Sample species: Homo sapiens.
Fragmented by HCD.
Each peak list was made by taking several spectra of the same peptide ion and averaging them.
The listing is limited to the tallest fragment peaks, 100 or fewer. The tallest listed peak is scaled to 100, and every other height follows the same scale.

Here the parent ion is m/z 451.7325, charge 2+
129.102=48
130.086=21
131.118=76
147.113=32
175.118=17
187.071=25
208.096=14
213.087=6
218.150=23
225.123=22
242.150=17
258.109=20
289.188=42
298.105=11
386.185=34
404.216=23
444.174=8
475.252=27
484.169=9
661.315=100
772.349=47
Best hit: LQGEADAAK - 99%
Molecular formula: C37H63N11O15 | Calculated monoisotopic mass: 901.4505 Da | Backbone bonds with an ion: 6 of 8 | Protein: Keratin, type II cytoskeletal 79 (KRT79, Q5XKE5) | Position in protein: 372-380 | Taxon: Homo sapiens
Ions assigned:
m/z 129.102: y1-H2O+
m/z 130.086: y1-NH3+
m/z 147.113: y1+
m/z 187.071: internal-GE
m/z 218.150: y2+
m/z 225.123: b2-NH3+
m/z 242.150: b2+
m/z 258.109: internal-GEA
m/z 289.188: y3+
m/z 386.185: y8-H2O++
m/z 404.216: y4+
m/z 475.252: y5+
m/z 661.315: y7+
m/z 772.349: y8-NH3+